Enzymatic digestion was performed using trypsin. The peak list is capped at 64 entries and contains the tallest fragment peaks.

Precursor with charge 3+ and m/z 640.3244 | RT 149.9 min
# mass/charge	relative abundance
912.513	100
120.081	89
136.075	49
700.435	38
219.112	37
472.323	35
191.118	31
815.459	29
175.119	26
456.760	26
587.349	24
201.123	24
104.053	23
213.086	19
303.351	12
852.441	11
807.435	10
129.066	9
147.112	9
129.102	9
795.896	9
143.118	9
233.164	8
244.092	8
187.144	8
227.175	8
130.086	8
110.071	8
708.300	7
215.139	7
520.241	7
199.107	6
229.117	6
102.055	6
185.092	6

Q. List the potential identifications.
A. AFVDSLDQMPDLDAILR 99%

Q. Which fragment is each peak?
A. 104.053 imm. M; 120.081 imm. F; 175.119 y1; 185.092 int PD-CO; 191.118 a2; 201.123 int SL; 213.086 int PD; 219.112 b2; 227.175 int IL; 229.117 int LD; 244.092 int DQ; 456.760 y8++; 472.323 y4; 520.241 b5; 587.349 y5; 700.435 y6; 815.459 y7; 912.513 y8